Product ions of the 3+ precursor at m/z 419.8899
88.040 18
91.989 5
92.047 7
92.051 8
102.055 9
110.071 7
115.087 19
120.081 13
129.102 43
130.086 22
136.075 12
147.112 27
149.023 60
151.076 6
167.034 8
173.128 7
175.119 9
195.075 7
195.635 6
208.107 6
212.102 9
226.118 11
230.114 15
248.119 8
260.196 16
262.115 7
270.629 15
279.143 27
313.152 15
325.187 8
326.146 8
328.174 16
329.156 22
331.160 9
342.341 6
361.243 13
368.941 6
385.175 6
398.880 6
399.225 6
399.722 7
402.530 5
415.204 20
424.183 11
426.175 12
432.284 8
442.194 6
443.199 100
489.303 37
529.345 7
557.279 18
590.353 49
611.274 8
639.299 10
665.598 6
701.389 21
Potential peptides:
1. DGRNPQTGATIK: confident
Modified residues: none
Elemental formula: C51H88N18O19
Mass error: +0.4 ppm
Explained intensity: 60%
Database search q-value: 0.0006
Observed mass: 1256.648 Da
Order not fixed by the main ion series: D1-R3
Matched peaks: 88.040 a1, 129.102 y1-H2O, 130.086 y1-NH3, 147.112 y1, 212.102 internal NP, 226.118 internal PQ, 230.114 internal QT, 260.196 y2, 262.115 b5-NH3^2+, 270.629 b5^2+, 326.146 b6-NH3^2+, 328.174 internal GRN, 329.156 b3, 331.160 internal TGAT, 361.243 y3, 399.225 y8-H2O^2+, 399.722 y8-NH3^2+, 415.204 a4, 426.175 b4-NH3, 432.284 y4, 443.199 b4, 489.303 y5, 590.353 y6, 701.389 y7-NH3

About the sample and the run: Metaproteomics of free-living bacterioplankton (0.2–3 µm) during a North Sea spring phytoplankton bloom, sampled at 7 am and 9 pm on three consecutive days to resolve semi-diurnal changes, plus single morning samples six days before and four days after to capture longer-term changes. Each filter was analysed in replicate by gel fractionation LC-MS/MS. Conditions of this sample: organism: bacterioplankton community (unclassified bacteria); material: seawater, 0.2-3 µm filter fraction (free-living bacteria); setting: coastal North Sea, 1 m depth, spring phytoplankton bloom; time: sampling day 7; time of day: 9 pm (late); fraction: gel slice 20. Proteins were cut into peptides with trypsin. The fragmentation method was HCD, and the measurements were made on Q Exactive.